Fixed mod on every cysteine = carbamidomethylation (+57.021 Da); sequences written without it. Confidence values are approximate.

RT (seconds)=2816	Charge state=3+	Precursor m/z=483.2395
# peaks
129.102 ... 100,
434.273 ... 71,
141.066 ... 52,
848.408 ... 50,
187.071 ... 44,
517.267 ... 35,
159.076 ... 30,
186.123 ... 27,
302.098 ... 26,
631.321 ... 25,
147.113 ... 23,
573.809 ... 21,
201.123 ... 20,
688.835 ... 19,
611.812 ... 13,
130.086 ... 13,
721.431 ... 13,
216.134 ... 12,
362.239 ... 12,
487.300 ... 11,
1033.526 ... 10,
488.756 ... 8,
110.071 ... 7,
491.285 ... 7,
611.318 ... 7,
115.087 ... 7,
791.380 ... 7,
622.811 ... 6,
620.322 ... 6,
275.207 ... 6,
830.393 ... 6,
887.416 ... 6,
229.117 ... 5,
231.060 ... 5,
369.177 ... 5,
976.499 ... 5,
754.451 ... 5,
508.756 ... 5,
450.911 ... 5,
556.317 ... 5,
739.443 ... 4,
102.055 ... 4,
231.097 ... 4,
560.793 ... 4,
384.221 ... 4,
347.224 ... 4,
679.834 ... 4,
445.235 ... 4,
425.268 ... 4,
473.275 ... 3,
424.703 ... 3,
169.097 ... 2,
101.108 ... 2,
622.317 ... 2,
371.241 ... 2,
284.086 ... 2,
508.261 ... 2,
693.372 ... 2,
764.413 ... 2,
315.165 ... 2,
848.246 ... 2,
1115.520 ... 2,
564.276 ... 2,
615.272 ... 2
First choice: ADDLGKGGNEESKK 99%
Precursor error: +1.1 ppm
Matched intensity: 68%
Bond coverage: 12 of 13
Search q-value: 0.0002
Neutral mass: 1446.697 Da
Order not fixed by the main ion series: G8-N9
Fragment ions: 129.102 -> y1-H2O; 848.408 -> y8; 187.071 -> b2; 517.267 -> y10 2+; 159.076 -> a2; 186.123 -> internal GK; 302.098 -> b3; 631.321 -> y12 2+; 147.113 -> y1; 573.809 -> y11 2+; 201.123 -> internal DL-CO; 688.835 -> y13 2+; 130.086 -> y1-NH3; 216.134 -> internal SK; 362.239 -> y3; 1033.526 -> y10; 488.756 -> y9 2+; 491.285 -> y4; 791.380 -> y7; 622.811 -> y12-NH3 2+; 620.322 -> y5; 275.207 -> y2; 830.393 -> y8-H2O; 229.117 -> internal DL; 231.060 -> internal DD; 976.499 -> y9; 508.756 -> y10-NH3 2+; 102.055 -> imm E; 679.834 -> y13-H2O 2+; 473.275 -> y4-H2O; 101.108 -> imm K; 622.317 -> y12-H2O 2+; 284.086 -> b3-H2O; 508.261 -> y10-H2O 2+

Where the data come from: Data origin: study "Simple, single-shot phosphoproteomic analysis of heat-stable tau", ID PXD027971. Species listed for the study: Macaca mulatta and Rattus norvegicus. Sample conditions: material: dorsolateral prefrontal cortex; time: 15.5 years of age; age group: young; extract: heat-stable fraction, TiO2 phosphopeptide enrichment. Enzymatic digestion was performed using trypsin. Mass spectrometer used: Q Exactive.